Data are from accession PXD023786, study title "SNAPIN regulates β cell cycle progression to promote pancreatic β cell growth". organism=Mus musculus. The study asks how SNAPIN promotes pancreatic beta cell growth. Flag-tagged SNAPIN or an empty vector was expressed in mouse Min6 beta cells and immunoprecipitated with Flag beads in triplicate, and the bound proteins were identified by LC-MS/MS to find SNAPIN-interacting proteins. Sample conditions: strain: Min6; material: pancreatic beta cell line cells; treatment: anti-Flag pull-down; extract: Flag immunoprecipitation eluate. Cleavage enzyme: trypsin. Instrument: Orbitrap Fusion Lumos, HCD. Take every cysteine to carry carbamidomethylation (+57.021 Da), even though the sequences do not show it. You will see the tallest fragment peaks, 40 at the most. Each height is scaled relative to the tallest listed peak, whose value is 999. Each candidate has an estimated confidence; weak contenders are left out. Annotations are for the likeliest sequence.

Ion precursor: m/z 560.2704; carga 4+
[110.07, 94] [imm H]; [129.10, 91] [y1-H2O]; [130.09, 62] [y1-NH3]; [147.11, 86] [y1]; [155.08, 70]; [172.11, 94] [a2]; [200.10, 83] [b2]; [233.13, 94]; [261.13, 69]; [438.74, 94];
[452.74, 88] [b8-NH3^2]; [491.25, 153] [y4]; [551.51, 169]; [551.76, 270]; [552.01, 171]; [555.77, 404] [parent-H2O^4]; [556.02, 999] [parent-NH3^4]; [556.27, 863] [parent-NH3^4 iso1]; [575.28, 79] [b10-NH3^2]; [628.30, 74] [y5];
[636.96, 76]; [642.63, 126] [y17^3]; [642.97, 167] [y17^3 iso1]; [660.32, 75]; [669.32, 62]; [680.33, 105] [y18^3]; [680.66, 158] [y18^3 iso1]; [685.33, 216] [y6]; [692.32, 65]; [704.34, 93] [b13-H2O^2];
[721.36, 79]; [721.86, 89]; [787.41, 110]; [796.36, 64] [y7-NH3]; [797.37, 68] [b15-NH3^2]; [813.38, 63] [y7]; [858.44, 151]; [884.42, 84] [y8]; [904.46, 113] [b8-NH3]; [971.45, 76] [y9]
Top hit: QAISIRDHMNTSAQGHSQEK, 0.90
Mods: none
Calculated monoisotopic mass: 2237.0607 Da
Bonds covered: 9 of 19
Measured neutral mass: 2237.052 Da
Order not shown by the fragments: Q1-A2, S4-T11, S17-E19